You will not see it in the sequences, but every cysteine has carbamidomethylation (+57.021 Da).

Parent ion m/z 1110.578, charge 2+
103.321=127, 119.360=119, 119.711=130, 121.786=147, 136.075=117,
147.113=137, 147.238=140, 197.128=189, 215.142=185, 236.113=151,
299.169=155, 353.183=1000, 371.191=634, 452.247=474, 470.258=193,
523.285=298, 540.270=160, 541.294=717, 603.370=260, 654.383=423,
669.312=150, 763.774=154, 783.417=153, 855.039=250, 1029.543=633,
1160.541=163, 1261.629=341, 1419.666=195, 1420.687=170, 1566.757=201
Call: EIQVALFSATMPDDVLELTK [probable, 90%]
Mods: none
Elemental formula: C99H162N22O33S
Calculated mass: 2219.1395 Da
Bonds covered: 8 of 19
Precursor neutral mass: 2219.141 Da
Assignments: 147.113: y1; 215.142: a2; 299.169: internal QVA; 353.183: b3-H2O; 371.191: b3; 452.247: b4-H2O; 470.258: b4; 523.285: b5-H2O; 541.294: b5; 603.370: y5; 654.383: b6; 669.312: internal PDDVLE; 1029.543: y9; 1261.629: y11; 1566.757: y14

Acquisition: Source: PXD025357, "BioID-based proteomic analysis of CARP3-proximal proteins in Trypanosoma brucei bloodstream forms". Taxon: Trypanosoma brucei. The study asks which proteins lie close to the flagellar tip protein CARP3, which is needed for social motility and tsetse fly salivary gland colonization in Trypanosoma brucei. Experimental condition: material: cells; time: bloodstream form. For digestion, trypsin was used. For these measurements the instrument was Q Exactive. The software merged each recognised isotope cluster into one peak at charge 1.